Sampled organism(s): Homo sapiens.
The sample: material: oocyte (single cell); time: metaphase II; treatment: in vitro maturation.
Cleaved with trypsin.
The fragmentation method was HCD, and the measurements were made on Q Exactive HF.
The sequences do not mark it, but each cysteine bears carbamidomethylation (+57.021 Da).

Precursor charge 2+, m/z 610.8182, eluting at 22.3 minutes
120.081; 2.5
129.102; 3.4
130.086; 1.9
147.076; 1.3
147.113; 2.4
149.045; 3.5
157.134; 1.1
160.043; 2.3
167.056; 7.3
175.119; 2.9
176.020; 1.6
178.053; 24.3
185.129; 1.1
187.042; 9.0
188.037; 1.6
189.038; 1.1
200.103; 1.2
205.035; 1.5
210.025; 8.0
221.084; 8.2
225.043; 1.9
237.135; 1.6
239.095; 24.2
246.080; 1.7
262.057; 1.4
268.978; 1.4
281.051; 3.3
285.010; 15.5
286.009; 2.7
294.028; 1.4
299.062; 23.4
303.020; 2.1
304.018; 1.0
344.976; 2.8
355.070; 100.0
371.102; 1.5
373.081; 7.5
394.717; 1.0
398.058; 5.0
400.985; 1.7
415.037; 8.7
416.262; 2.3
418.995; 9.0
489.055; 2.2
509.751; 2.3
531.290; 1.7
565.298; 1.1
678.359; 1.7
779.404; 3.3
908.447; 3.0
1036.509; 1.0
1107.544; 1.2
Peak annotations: y1 175.119; y4 416.262; y5 531.290; y6 678.359; y7 779.404; y8 908.447; y9 1036.509; y10 1107.544; b2 185.129; y9-H2O(2+) 509.751; a2 157.134; Imm-F 120.081
Proposed peptide: IAQETFDAAVR (confidence 90%)
Theoretical neutral mass: 1219.6197 Da
Error: +1.8 ppm
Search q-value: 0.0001
Observed mass: 1219.622 Da